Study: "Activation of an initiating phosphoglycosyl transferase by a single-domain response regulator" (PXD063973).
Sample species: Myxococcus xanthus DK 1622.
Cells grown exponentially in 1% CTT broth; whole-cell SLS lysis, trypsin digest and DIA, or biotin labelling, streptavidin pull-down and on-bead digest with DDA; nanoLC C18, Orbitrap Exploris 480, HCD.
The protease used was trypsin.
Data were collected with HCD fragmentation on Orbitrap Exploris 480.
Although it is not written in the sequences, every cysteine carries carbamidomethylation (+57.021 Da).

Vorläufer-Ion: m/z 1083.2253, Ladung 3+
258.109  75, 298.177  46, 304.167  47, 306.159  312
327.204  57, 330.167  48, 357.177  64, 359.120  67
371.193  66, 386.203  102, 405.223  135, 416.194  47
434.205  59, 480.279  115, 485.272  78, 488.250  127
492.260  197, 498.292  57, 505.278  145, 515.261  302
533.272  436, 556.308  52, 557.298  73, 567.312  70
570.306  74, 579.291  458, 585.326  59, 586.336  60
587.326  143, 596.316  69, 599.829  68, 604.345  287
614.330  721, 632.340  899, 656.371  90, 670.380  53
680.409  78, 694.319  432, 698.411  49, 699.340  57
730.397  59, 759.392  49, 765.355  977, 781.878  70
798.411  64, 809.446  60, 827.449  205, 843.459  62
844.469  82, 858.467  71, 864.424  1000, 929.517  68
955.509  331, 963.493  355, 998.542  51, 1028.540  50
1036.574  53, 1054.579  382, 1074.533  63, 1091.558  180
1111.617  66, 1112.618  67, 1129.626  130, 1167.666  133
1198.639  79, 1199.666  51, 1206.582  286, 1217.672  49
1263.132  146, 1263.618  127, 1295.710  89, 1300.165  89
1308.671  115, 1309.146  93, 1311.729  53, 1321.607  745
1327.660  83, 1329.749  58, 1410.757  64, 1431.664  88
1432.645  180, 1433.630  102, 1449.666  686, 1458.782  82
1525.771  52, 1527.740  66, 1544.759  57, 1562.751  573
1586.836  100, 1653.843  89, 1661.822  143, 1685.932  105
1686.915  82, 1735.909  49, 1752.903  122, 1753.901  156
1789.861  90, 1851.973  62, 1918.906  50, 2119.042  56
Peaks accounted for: y2 +MR = 306.159; y3 +V = 405.223; y4 +S = 492.260; y5 +S = 579.291; y6 +D = 694.319; y7 +A = 765.355; y8 +V = 864.424; y9 +V = 963.493; y10 +Q = 1091.558; y11 +D = 1206.582; y12 +D = 1321.607; y13 +Q = 1449.666; y14 +L = 1562.751; y14++ = 781.878; y15 +V = 1661.822; y16 +Q = 1789.861; y17 +E = 1918.906; y19 +SL = 2119.042; y24++ = 1308.671; b3 +VFG = 304.167; b6 +TGA = 533.272; b7 +V = 632.340; b10 +PVT = 929.517; b12 +SI = 1129.626; b14 +SL = 1329.749; b15 +E = 1458.782; b16 +Q = 1586.836; y10-NH3 = 1074.533; y13-H2O = 1431.664; y13-NH3 = 1432.645; y24-NH3++ = 1300.165; b6-H2O = 515.261; b7-H2O = 614.330; b11-H2O = 998.542; b12-H2O = 1111.617; b13-H2O = 1198.639; b14-H2O = 1311.729; a6 = 505.278; a7 = 604.345; internal-EQ = 258.109; internal-PVT = 298.177; internal-QVV = 327.204; internal-SLE = 330.167; internal-EQV = 357.177; internal-QDD = 359.120; internal-LEQ = 371.193; internal-PVTSI = 498.292; internal-PVTSIS = 585.326; b12-H2O 13C = 1112.618
Interpretation: VFGTGAVPVTSISLEQVLQDDQVVADSSVMR
Probability: 99%
PTMs: none
Elemental formula: C140H231N37O49S
Theoretical neutral mass: 3246.6442 Da
Precursor error: +3.0 ppm
Share of listed intensity explained: 71%
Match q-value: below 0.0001
Protein: Uncharacterized protein (MXAN_1366, Q1DCK0)
Taxon: Myxococcus xanthus
Observed mass: 3246.654 Da
Order not fixed by the main ion series: V1-G3, T4-A6, P8-T10, S11-I12, S13-L14, M30-R31